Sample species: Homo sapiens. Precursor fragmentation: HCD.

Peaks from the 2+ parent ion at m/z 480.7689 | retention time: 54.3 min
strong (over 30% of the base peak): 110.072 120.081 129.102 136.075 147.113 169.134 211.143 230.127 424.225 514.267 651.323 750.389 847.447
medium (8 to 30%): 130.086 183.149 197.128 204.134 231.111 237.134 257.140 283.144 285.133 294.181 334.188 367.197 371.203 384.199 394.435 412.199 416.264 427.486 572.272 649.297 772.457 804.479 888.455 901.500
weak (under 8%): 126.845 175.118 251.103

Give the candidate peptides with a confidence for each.
LPVHFYGK, probability 0.99

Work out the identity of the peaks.
110.072 is immonium H, 120.081 is immonium F, 129.102 is y1-H2O, 130.086 is y1-NH3, 136.075 is immonium Y, 147.113 is y1, 169.134 is internal PV-CO, 183.149 is a2, 197.128 is internal PV, 204.134 is y2, 211.143 is b2, 237.134 is internal VH, 257.140 is internal HF-CO, 285.133 is internal HF, 334.188 is internal PVH, 367.197 is y3, 424.225 is y7^2, 514.267 is y4, 651.323 is y5, 750.389 is y6, 847.447 is y7

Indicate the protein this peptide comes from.
Glycogen phosphorylase, liver form (PYGL, P06737), residues 199 to 206.

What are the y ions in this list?
y1, y2, y3, y4, y5, y6 and y7.

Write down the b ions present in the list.
b2.